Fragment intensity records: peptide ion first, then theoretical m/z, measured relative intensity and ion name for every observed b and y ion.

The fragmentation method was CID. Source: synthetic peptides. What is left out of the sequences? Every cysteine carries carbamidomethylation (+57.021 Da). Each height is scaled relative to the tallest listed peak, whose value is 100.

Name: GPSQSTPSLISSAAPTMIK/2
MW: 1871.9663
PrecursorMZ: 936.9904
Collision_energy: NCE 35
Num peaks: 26
370.172 2 b4+
558.252 5 b6+
589.338 21 y5+
658.368 2 y13++
660.375 11 y6+
731.412 4 y7+
752.408 3 y15++
816.437 2 y16++
818.444 8 y8+
855.421 3 b9+
905.476 29 y9+
908.480 3 y18++
968.505 6 b10+
1018.560 17 y10+
1055.537 2 b11+
1131.644 5 y11+
1142.569 2 b12+
1213.606 5 b13+
1218.676 3 y12+
1284.643 13 b14+
1315.729 100 y13+
1416.777 14 y14+
1503.809 15 y15+
1613.784 2 b17+
1718.899 1 y17+
1726.868 2 b18+

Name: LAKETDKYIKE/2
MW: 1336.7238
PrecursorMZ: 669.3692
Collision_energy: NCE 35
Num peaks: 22
276.155 21 y2+
313.223 4 b3+
389.239 7 y3+
442.266 17 b4+
475.253 2 b8++
513.261 3 y8++
531.795 12 b9++
543.314 5 b5+
552.303 12 y4+
577.309 69 y9++
595.843 83 b10++
612.827 31 y10++
658.341 19 b6+
680.398 31 y5+
786.436 12 b7+
795.425 9 y6+
896.472 30 y7+
949.499 17 b8+
1025.515 32 y8+
1062.583 100 b9+
1153.610 6 y9+
1190.678 1 b10+

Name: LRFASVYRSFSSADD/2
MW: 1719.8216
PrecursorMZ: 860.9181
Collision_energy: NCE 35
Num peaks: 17
488.298 1 b4+
497.285 2 b8++
540.801 2 b9++
614.335 1 b10++
657.851 1 b11++
674.398 3 b6+
701.367 2 b12++
728.273 5 y7+
736.886 3 b13++
794.399 100 b14++
804.376 14 y14++
837.462 3 b7+
1047.438 3 y9+
1146.506 1 y10+
1233.538 2 y11+
1304.575 2 y12+
1451.644 5 y13+

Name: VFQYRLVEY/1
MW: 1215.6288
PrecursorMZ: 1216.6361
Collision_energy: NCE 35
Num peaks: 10
375.203 4 b3+
538.266 3 b4+
679.377 5 y5+
694.367 32 b5+
807.451 11 b6+
842.441 6 y6+
906.520 17 b7+
970.499 4 y7+
1035.562 100 b8+
1117.568 2 y8+

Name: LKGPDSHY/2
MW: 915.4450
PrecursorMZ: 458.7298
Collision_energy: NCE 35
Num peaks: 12
182.081 3 y1+
242.186 24 b2+
299.208 2 b3+
319.140 2 y2+
368.193 13 b7++
402.188 22 y7++
406.172 30 y3+
511.287 13 b5+
618.252 7 y5+
675.273 100 y6+
735.378 6 b7+
803.368 1 y7+

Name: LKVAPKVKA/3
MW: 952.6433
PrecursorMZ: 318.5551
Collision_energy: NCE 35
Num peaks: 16
171.131 15 b3++
218.150 4 y2+
242.186 16 b2+
271.687 49 y5++
307.205 20 y6++
341.255 4 b3+
356.739 100 y7++
368.758 1 b7++
412.292 33 b4+
420.787 78 y8++
432.805 12 b8++
445.313 4 y4+
509.345 1 b5+
542.366 40 y5+
613.403 6 y6+
712.472 2 y7+

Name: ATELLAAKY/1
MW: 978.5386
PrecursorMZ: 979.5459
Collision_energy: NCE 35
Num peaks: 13
302.135 5 b3+
310.176 13 y2+
381.213 23 y3+
415.219 21 b4+
452.250 32 y4+
528.303 29 b5+
565.334 16 y5+
599.340 82 b6+
670.377 100 b7+
678.419 24 y6+
798.472 23 b8+
807.461 5 y7+
908.509 2 y8+

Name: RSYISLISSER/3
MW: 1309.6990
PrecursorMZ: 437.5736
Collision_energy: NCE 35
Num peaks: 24
175.119 2 y1+
239.616 5 y4++
244.140 2 b2+
296.158 24 y5++
304.162 9 y2+
352.701 12 y6++
360.706 19 b6++
391.194 25 y3+
396.217 4 y7++
407.204 1 b3+
417.248 96 b7++
452.759 2 y8++
460.764 38 b8++
478.226 100 y4+
504.280 2 b9++
520.288 5 b4+
534.290 2 y9++
568.801 2 b10++
577.806 2 y10++
591.310 31 y5+
607.320 13 b5+
704.394 5 y6+
720.404 50 b6+
833.488 4 b7+

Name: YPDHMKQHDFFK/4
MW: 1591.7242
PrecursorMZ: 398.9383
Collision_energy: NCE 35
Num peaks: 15
147.113 2 y1+
294.181 1 y2+
347.171 4 y5++
360.848 2 y8+++
376.150 2 b3+
384.835 2 b9+++
406.534 5 y9+++
441.250 3 y3+
444.877 8 y10+++
477.228 100 y11+++
482.880 3 b11+++
513.209 2 b4+
540.768 1 y8++
556.277 3 y4+
609.298 4 y9++

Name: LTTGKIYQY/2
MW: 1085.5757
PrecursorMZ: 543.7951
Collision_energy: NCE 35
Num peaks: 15
182.081 33 y1+
215.139 30 b2+
310.140 11 y2+
436.729 11 y7++
453.258 26 b8++
473.203 15 y3+
487.253 7 y8++
501.303 11 b5+
586.287 7 y4+
614.387 15 b6+
771.404 19 y6+
777.451 26 b7+
872.451 100 y7+
905.509 74 b8+
973.499 7 y8+

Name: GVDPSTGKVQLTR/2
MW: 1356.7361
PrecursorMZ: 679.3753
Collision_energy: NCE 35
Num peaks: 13
389.251 1 y3+
451.775 3 y8++
495.291 3 y9++
517.309 4 y4+
543.817 100 y10++
592.320 2 b12++
601.330 7 y11++
616.378 6 y5+
744.473 2 y6+
801.494 6 y7+
902.542 3 y8+
989.574 2 y9+
1086.627 4 y10+

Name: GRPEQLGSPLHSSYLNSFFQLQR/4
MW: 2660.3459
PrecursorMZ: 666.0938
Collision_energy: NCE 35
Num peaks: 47
272.664 1 y4++
303.178 13 y2+
341.188 5 b6++
346.198 12 y5++
369.698 3 b7++
413.214 8 b8++
416.262 26 y3+
419.732 11 y6++
463.248 8 y7++
518.283 1 b10++
520.270 10 y8++
541.614 6 b15+++
544.320 41 y4+
568.284 2 b5+
576.812 3 y9++
579.629 16 b16+++
580.634 2 y14+++
586.812 3 b11++
608.639 72 b17+++
612.985 5 y15+++
630.328 2 b12++
657.662 100 b18+++
673.844 3 b13++
681.368 1 b6+
691.389 95 y5+
701.859 11 y11++
706.685 8 b19+++
738.389 2 b7+
741.383 1 y19+++
749.371 29 b20+++
755.376 34 b14++
787.066 45 b21+++
811.918 46 b15++
813.905 2 y13++
825.421 3 b8+
838.457 19 y6+
868.939 39 b16++
870.447 10 y14++
912.455 46 b17++
918.973 2 y15++
925.489 8 y7+
962.489 2 y16++
985.990 53 b18++
991.000 3 y17++
1039.532 4 y8+
1059.524 6 b19++
1123.553 7 b20++

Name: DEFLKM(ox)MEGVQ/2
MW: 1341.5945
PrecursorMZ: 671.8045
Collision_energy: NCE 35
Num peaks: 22
245.077 7 b2+
246.145 3 y2+
303.166 6 y3+
392.145 19 b3+
432.209 8 y4+
476.236 2 y8++
505.229 18 b4+
520.725 2 b8++
549.236 30 b9++
563.249 4 y5+
598.770 21 b10++
614.291 8 y10++
633.324 7 b5+
710.285 15 y6+
780.360 2 b6+
838.380 35 y7+
911.400 15 b7+
951.464 13 y8+
1040.443 26 b8+
1097.464 10 b9+
1098.532 11 y9+
1196.533 100 b10+

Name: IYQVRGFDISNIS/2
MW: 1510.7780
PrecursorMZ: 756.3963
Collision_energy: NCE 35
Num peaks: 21
405.213 2 b3+
420.209 4 y4+
533.293 2 y5+
546.795 2 b9++
554.293 1 y10++
590.311 4 b10++
618.323 2 y11++
647.333 33 b11++
648.320 6 y6+
660.383 7 b5+
699.854 2 y12++
703.875 100 b12++
717.404 2 b6+
852.410 2 y8+
864.473 7 b7+
979.500 6 b8+
1008.511 2 y9+
1092.584 22 b9+
1107.579 2 y10+
1179.616 4 b10+
1293.659 7 b11+